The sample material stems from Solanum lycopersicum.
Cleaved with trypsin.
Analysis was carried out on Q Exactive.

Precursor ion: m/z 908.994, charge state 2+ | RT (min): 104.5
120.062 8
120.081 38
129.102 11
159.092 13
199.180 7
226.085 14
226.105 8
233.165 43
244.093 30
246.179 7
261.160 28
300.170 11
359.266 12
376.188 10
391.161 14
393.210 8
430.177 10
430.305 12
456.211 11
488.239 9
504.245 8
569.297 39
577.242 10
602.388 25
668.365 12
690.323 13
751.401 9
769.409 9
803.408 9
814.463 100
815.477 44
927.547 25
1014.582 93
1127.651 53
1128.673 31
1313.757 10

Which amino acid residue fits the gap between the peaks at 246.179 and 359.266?
The step is 113.087; leucine or isoleucine (L/I) has residue mass 113.084 and matches it.

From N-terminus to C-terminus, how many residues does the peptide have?
Its length is 16 residues.

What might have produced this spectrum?
LFDQWLSLPDTAALVK
Certainty: 0.99
Runners-up: none close

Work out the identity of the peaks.
y8 (814.463), y10 (1014.582), y11 (1127.651), a2 (233.165), int(PDTAAL) (569.297), immonium F (120.081), int(DQ) (244.093), b2 (261.160), y6 (602.388), y9 (927.547), int(FDQ) (391.161), b5 (690.323), immonium W (159.092), y4 (430.305), y3 (359.266), y1-18 (129.102), int(WL) (300.170), int(PDTAA) (456.211), y12 (1313.757), b3 (376.188), int(FDQW) (577.242), b6 (803.408), b4 (504.245), y2 (246.179)

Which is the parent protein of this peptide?
EF-hand domain-containing protein (LOC101245749, A0A3Q7FWY8), residues 37 to 52.

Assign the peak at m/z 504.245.
You are looking at b4 at m/z 504.245, which corresponds to the first 4 residues (LFDQ), charge 1+.

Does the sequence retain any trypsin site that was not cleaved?
Missed sites: 0.